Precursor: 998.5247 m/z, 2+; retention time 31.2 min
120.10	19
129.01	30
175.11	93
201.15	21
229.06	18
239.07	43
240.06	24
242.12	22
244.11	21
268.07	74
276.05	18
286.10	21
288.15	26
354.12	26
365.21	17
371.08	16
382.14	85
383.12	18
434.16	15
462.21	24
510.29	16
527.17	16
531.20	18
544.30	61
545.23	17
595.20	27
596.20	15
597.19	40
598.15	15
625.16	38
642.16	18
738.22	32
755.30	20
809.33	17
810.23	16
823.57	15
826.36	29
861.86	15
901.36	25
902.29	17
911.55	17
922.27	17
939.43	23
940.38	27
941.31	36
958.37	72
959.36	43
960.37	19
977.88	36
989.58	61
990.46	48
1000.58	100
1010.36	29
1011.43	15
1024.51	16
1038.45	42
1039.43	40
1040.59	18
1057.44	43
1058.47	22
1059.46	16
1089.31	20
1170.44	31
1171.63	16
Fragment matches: y1 +R 175.11, y2 +L 288.15, y4 +QQ 544.30, y7 +PME 901.36, y8 +G 958.37, y9 +V 1057.44, y10 +L 1170.44, b2 +[-17.0265]-QR 268.07, b3 +N 382.14, b5 +PY 642.16, b6 +L 755.30, b7 +A 826.36, b8 +L 939.43, b9 +V 1038.45, y8-18 940.38, b4-17 462.21, b5-17 625.16, b6-17 738.22, b7-17 809.33, a3 354.12, precursor-18(2+) 989.58, b3 M+1 383.12, y4 M+1 545.23, y7 M+1 902.29, y8 M+1 959.36, y9 M+1 1058.47, y10 M+1 1171.63
Sequence: [-17.0265]-QRNPYLALVGPMEQQLR (0.99)
Modifications: cyclisation to pyroglutamate on the N-terminus; Calculated monoisotopic mass: 1995.0360 Da; Matched intensity: 53%; Backbone bonds with an ion: 11 of 16; Protein match: Heat shock protein 23 (Hsp23, P02516); Location: 31-47

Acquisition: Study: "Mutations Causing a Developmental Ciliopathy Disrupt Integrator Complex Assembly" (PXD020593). The study covers Drosophila melanogaster and Homo sapiens. Recorded for this sample: strain: S2. Digestion protease: trypsin. MS instrument: Orbitrap Fusion. The fragment scans are low resolution (about ±0.5 m/z).